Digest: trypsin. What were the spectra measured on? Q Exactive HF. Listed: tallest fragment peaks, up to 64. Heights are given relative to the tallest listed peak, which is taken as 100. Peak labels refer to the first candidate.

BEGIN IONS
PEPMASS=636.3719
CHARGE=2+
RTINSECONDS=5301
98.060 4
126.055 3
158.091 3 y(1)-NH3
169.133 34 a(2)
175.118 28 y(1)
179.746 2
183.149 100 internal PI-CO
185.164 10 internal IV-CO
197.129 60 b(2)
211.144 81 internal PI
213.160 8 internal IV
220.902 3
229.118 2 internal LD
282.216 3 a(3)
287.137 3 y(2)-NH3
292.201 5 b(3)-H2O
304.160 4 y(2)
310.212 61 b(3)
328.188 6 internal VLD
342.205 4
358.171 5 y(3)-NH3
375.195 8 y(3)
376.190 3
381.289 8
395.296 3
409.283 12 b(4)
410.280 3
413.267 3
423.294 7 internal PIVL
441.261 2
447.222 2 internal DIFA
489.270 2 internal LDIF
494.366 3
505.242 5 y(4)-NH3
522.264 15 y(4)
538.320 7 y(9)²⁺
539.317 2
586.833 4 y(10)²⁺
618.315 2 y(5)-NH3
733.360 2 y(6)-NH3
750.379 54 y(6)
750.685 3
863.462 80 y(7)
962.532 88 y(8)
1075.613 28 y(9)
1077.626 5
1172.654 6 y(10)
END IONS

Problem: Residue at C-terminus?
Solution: Arginine (R).

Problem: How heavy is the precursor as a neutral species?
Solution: Taking the proton mass 1.00728 off the m/z and then multiplying by 2 gives 1270.729 Da.

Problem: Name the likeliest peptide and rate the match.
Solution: VPIVLDIFAER
Reliability: 0.99

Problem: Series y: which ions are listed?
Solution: y1, y2, y3, y4, y6, y7, y8, y9 and y10.

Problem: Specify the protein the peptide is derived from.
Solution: Formate acetyltransferase (pflB, A0A0H2ZQE4, Streptococcus pneumoniae), residues 276 to 286.

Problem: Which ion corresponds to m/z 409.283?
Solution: m/z 409.283 represents b(4), namely the first 4 residues (VPIV), charge 1+.